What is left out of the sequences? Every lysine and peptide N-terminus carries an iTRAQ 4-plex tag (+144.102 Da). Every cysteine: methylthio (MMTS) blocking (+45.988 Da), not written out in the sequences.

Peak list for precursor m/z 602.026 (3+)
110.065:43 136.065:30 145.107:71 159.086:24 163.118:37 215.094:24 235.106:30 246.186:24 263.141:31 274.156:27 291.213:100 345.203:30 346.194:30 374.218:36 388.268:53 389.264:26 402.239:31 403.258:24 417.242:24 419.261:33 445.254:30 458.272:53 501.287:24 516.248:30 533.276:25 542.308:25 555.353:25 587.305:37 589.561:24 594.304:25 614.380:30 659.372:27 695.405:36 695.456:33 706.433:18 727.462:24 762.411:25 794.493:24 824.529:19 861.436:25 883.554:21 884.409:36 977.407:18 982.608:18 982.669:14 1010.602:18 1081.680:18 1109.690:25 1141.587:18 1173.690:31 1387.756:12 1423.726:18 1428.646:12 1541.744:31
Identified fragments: 291.213 [y1], 794.493 [y5], 501.287 [b3], 614.380 [b4], 727.462 [b5], 1010.602 [b8], 1109.690 [b9], 555.353 [b9(2+)], 1173.690 [y9-NH3]
Candidate: REAILPSVVYIQK
Estimated confidence: 0.90
Elemental formula: C78[13C]6H142N20[15N]2O21 | Theoretical neutral mass: 1803.0862 Da | Intensity explained: 19% | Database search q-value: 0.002 | Observed mass: 1803.056 Da | Residues the ladder does not order: R1-A3, P6-V8, Y10-Q12

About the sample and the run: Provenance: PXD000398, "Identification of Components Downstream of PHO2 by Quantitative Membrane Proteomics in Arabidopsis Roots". Origin (species): Arabidopsis thaliana. Sample details: material: root; fraction: SCX fraction 48. Enzymatic digestion was performed using trypsin. Recorded on TripleTOF 5600.